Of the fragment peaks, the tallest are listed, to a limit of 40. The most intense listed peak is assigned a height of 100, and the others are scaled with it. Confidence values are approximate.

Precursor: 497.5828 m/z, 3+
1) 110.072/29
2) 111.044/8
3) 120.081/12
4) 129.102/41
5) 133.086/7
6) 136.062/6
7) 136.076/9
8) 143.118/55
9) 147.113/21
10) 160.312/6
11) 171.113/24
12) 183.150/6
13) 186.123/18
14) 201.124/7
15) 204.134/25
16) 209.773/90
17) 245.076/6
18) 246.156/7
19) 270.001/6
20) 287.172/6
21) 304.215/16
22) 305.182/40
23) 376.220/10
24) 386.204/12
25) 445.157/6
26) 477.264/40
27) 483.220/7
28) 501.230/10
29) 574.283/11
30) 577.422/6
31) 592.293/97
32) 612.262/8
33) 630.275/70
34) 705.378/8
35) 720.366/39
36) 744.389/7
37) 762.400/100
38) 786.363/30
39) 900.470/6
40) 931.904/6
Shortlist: {"GKAEDEVGLDTATGK": "confident, 99%"}
Calculated monoisotopic mass: 1489.7260 Da
Intensity explained: 73%
Bond coverage: 12 of 14
Protein: GDP-mannose 4,6-dehydratase (gmd, Q0K7P5)
Species: Cupriavidus necator
Observed mass: 1489.727 Da
Annotation: 120.081 [b_3-H2O++], 129.102 [y_1-H2O], 143.118 [int GL-CO], 147.113 [y_1], 171.113 [int GL], 186.123 [b_2], 204.134 [y_2], 245.076 [int ED], 287.172 [y_3-H2O], 305.182 [y_3], 376.220 [y_4], 386.204 [b_4], 445.157 [int AEDE], 477.264 [y_5], 483.220 [b_5-H2O], 501.230 [b_5], 574.283 [y_6-H2O], 592.293 [y_6], 612.262 [b_6-H2O], 630.275 [b_6], 705.378 [y_7], 744.389 [y_8-H2O], 762.400 [y_8], 786.363 [b_8]

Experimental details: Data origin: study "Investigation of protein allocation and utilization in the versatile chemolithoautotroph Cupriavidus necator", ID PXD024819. The sample originates from Cupriavidus necator H16. Recorded for this sample: strain: H16 (DSM 428); genome: GCA_000009285.2; material: whole cells; setting: chemostat steady state; medium: minimal medium, ammonium limitation (fructose carbon source); dilution rate: 0.25 per hour. The enzyme used for digestion was trypsin. Note that the data were acquired on Q Exactive HF with HCD fragmentation.